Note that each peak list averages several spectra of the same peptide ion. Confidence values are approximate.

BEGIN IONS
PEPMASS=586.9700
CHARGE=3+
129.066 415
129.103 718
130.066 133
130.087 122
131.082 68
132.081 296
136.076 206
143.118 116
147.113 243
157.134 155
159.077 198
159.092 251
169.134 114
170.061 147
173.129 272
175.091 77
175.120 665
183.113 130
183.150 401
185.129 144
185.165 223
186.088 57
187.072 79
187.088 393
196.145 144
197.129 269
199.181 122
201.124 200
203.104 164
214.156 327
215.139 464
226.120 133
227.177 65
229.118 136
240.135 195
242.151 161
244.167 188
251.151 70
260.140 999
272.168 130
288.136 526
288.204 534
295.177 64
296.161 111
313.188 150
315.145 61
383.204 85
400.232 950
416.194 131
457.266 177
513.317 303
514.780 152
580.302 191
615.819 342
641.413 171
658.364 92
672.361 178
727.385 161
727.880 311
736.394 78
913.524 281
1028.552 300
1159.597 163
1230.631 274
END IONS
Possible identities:
  TWQIAMDGSQKLPQR (0.99)
Modified residues: none
Formula: C76H123N23O23S
Calculated monoisotopic mass: 1757.8883 Da
Residues whose order the peaks leave open: T1-W2, G8-Q10, P13-Q14
Ion assignments: 157.134 [internal IA-CO], 159.092 [immonium W], 175.120 [y1+], 185.129 [internal IA], 214.156 [internal QI-CO], 226.120 [internal PQ], 242.151 [internal QI], 260.140 [a2+], 288.136 [b2+], 313.188 [internal QIA], 315.145 [internal WQ], 383.204 [y3-NH3+], 400.232 [y3+], 416.194 [b3+], 457.266 [y8++], 513.317 [y4+], 514.780 [y9++], 580.302 [y10++], 615.819 [y11++], 641.413 [y5+], 672.361 [y12++], 727.385 [y13-H2O++], 727.880 [y13-NH3++], 736.394 [y13++], 913.524 [y8+], 1028.552 [y9+], 1159.597 [y10+], 1230.631 [y11+]

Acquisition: Sample organism: Escherichia coli. Frag. method: HCD.